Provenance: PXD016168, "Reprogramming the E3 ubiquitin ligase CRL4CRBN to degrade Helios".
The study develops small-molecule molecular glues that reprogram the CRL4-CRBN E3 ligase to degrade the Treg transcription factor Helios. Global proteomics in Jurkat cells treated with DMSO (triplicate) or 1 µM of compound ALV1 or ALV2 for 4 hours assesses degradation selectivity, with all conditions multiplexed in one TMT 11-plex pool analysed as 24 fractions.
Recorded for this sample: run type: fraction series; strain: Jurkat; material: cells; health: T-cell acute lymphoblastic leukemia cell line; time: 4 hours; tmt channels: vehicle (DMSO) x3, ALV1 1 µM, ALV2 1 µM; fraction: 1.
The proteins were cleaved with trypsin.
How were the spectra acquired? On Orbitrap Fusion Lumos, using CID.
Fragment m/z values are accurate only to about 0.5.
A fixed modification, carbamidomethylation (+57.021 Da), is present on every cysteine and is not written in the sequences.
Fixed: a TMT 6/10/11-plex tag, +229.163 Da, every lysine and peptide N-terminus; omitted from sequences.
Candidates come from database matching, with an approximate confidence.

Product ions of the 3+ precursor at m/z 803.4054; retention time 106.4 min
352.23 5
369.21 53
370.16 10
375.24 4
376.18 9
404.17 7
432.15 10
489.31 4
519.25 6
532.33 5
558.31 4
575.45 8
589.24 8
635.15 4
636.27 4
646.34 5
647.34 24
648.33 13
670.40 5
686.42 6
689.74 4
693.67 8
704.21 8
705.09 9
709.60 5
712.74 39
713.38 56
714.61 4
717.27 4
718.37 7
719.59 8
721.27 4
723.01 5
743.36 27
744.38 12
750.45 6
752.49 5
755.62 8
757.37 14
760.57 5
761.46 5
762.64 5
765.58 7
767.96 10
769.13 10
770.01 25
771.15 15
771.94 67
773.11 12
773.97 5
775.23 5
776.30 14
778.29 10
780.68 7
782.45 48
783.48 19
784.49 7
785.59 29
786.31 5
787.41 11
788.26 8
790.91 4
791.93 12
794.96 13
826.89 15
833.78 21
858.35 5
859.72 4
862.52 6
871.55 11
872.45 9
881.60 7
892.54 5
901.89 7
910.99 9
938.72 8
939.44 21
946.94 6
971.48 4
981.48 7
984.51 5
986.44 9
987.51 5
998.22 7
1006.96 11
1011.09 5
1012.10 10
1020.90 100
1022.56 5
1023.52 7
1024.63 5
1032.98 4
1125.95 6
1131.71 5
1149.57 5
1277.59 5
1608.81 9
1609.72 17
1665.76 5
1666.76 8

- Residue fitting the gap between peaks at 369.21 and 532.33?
  Measured gap 163.12 versus residue mass 163.06: a match to tyrosine (Y).

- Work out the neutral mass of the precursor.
  The expression (m/z − 1.00728) × 3 evaluates to 2407.194 Da.

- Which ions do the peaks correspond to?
  369.21 = y3 +PPR | 532.33 = y4 +Y | 589.24 = y5 +G | 646.34 = y6 +G | 743.36 = y7 +P | 871.55 = y9 +AG | 984.51 = y10 +L | 776.30 = y14^2+ | 881.60 = y16^2+ +PN | 519.25 = b3 +AAF | 647.34 = b4 +Q | 858.35 = b6 +PN | 986.44 = b7 +Q | 1149.57 = b8 +Y | 575.45 = b8^2+ | 1277.59 = b9 +Q | 712.74 = b10^2+ +M[+15.9949] | 1608.81 = b12 +LA | 1665.76 = b13 +G | 833.78 = b13^2+ | 939.44 = b16^2+ +PGG | 1020.90 = b17^2+ +Y | 782.45 = y8-H2O | 370.16 = y3 iso1 | 648.33 = b4 iso1 | 783.48 = y8-H2O iso1 | 987.51 = b7 iso1

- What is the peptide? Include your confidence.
  AAFQPNQYQM[+15.9949]LAGPGGYPPR
Confidence in the match: 99%